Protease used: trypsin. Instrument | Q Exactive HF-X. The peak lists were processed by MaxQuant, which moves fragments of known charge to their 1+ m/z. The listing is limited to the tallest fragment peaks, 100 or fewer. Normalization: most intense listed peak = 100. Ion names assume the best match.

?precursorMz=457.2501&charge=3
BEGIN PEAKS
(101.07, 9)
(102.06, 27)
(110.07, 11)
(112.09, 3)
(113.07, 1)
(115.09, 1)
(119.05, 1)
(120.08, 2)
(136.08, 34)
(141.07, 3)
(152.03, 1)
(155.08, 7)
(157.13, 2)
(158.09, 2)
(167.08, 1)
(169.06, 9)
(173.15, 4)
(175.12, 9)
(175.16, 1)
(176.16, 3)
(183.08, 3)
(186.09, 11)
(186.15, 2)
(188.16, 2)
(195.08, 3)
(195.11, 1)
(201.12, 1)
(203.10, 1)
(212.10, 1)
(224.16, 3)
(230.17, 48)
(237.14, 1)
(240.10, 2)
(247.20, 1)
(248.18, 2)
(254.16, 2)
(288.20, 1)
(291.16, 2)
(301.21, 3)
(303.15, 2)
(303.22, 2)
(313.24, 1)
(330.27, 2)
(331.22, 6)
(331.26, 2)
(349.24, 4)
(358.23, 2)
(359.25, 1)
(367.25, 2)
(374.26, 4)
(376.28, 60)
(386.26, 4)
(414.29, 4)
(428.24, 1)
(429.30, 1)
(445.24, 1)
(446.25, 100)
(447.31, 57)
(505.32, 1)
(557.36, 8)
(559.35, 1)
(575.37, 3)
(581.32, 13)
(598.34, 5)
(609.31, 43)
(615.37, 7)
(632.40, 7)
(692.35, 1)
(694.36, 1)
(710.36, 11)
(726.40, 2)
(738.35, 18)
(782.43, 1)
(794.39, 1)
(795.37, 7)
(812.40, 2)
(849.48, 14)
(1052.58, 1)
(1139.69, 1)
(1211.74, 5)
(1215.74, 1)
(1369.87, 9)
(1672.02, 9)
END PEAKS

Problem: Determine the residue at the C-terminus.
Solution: Lysine, K.

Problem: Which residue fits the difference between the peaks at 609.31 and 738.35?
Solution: Peak-to-peak difference 129.04; matches glutamate (E), residue mass 129.04.

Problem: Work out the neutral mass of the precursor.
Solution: The neutral mass is 1368.728 Da, from (m/z − 1.00728) × 3.

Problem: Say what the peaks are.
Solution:
imm Q	101.07
imm E	102.06
imm Y	136.08
internal-GQ-CO	158.09
internal-GQ	186.09
y2^2	224.16
cleaved tag	230.17
a1	303.22
b1	331.22
y1-NH3	359.25
y1	376.28
b2-H2O	428.24
y2-H2O	429.30
b2	446.25
y2	447.31
y3-H2O	557.36
y3	575.37
a3	581.32
b3	609.31
y4-NH3	615.37
y4	632.40
a4	710.36
b4	738.35
b5	795.37

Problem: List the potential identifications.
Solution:
1. (+229.16)-TDYEGQAK(+229.16) - very high, 99%

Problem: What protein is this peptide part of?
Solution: Acylglycerol kinase, mitochondrial (AGK, Q53H12), residues 100 to 107.

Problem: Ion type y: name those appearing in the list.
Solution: y1, y2, y3 and y4.